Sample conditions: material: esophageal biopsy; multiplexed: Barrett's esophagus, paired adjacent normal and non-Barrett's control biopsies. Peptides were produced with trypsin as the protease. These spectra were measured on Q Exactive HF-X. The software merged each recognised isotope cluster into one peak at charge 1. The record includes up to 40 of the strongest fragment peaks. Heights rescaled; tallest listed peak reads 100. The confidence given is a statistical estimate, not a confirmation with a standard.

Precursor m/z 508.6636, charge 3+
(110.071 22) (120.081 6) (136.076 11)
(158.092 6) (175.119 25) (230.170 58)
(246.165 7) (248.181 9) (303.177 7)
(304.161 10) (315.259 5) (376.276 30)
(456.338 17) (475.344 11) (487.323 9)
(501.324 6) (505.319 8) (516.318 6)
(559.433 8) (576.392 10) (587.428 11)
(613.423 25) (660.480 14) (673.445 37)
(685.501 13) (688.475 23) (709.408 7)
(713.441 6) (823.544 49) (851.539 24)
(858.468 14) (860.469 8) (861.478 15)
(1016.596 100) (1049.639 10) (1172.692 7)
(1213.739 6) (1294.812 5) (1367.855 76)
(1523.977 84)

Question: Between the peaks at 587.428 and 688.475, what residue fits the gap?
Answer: A residue mass of 101.048, that of threonine (T), matches the observed gap of 101.047.

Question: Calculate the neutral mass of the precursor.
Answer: Neutral mass: 1522.969 Da; formula: (m/z − 1.00728) × 3.

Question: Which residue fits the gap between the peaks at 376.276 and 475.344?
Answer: Between the peaks lies a gap of 99.068, matching valine (V), for which the residue mass is 99.068.

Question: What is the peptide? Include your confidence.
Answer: (+229.16)-K(+229.16)TYPTVK(+229.16) (prob. 99%)

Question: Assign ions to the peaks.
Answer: parent+ = 1523.977 | tag ion = 230.170 | a3+ = 823.544 | y4+ = 673.445 | y1+ = 376.276 | b3+ = 851.539 | b2+ = 688.475 | a2+ = 660.480 | y2+ = 475.344 | immonium Y = 136.076 | b1+ = 587.428 | b5+ = 1049.639 | y3+ = 576.392 | a1+ = 559.433 | b5-H2O++ = 516.318